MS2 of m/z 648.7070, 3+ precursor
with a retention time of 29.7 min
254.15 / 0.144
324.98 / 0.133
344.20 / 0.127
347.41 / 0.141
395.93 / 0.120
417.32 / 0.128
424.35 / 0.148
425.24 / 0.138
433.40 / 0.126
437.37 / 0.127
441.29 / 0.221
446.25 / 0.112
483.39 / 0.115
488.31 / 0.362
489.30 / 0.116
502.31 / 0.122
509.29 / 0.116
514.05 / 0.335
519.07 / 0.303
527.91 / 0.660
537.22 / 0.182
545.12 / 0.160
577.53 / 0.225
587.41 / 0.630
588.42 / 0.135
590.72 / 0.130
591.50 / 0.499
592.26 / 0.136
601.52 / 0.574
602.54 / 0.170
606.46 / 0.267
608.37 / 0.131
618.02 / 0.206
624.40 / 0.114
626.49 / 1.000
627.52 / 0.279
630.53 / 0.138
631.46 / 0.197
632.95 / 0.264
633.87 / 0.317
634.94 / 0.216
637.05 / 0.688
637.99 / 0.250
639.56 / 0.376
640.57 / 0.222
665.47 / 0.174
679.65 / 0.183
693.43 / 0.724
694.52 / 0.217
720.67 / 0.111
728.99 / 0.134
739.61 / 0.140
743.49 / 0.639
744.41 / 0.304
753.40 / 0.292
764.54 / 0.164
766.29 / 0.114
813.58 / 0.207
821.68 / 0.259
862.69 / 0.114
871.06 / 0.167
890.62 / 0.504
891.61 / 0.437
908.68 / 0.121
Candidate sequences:
#1 RPTKPIPTYFVGVANVGK	firm, 99%
Molecular formula: C91H146N24O23
Matched intensity: 42%
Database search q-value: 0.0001
From protein: Uncharacterized protein (Tb06.4M18.770, Q584S1)
Position in protein: 538-555
Measured neutral mass: 1943.099 Da
Fragment assignments:
- b(2), 254.15
- b(6)(2+), 347.41
- y(4), 417.32
- b(4), 483.39
- y(5), 488.31
- y(5)+i, 489.30
- y(6), 587.41
- y(6)+i, 588.42
- b(10)(2+), 601.52
- y(12)(2+), 626.49
- a(6), 665.47
- b(12)(2+), 679.65
- b(6), 693.43
- b(6)+i, 694.52
- b(13)(2+), 728.99
- y(8), 743.49
- y(8)+i, 744.41
- b(14)(2+), 764.54
- b(15)(2+), 821.68
- b(16)(2+), 871.06
- y(9), 890.62

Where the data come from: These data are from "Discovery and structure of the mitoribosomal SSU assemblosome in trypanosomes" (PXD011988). The sample was prepared from Trypanosoma brucei brucei TREU927. Sample details: strain: TREU927; material: affinity-purified mitoribosomal small subunit assembly intermediate. Proteins were proteolysed with trypsin. The spectra were recorded on LTQ Orbitrap Elite. MS2 resolution: low (0.5 m/z tolerance).